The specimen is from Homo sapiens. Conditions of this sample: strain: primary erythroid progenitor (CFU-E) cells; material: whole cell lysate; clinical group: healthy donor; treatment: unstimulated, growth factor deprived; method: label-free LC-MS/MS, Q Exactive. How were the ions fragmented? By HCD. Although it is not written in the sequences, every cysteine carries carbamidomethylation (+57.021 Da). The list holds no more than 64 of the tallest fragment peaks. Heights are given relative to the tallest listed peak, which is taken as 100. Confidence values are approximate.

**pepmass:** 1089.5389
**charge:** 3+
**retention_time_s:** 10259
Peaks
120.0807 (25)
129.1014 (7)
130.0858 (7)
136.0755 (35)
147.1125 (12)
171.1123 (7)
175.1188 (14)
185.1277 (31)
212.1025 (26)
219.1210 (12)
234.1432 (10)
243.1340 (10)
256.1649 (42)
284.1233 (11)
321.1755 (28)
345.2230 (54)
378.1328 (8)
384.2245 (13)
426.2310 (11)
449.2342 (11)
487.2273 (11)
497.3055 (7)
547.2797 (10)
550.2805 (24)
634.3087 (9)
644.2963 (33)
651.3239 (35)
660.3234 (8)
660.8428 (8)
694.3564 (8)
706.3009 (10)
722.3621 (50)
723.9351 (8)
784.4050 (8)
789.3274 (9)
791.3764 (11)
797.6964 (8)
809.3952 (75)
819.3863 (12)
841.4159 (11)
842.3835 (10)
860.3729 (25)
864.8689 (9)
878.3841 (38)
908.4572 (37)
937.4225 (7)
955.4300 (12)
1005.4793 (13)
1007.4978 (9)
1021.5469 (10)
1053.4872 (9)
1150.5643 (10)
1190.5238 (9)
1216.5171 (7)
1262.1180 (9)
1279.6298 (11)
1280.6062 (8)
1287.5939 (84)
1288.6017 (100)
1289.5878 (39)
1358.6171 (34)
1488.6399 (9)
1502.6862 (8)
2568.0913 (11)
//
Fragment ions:
| m/z | ion |
|---|---|
| 147.1125 | y1 |
| 234.1432 | y2 |
| 321.1755 | y3 |
| 449.2342 | y4 |
| 550.2805 | y5 |
| 651.3239 | y6 |
| 722.3621 | y7 |
| 809.3952 | y8 |
| 908.4572 | y9 |
| 1021.5469 | y10 |
| 1279.6298 | y12 |
| 1262.1180 | y23^2+ |
| 129.1014 | y1-H2O |
| 130.0858 | y1-NH3 |
| 791.3764 | y8-H2O |
| 426.2310 | internal TPLN |
| 706.3009 | internal PQSYET |
| 120.0807 | imm(F) |
| 136.0755 | imm(Y) |
Leading candidate: FQGYFTPLNTPQSYETLEELVSATTQSSK [very likely]
Modified residues: none; Elemental formula: C146H220N34O51; Theoretical neutral mass: 3265.5667 Da; Precursor error: +8.6 ppm; Organism: Homo sapiens; Measured neutral mass: 3265.595 Da; Residues whose order the peaks leave open: F1-T6, P7-L17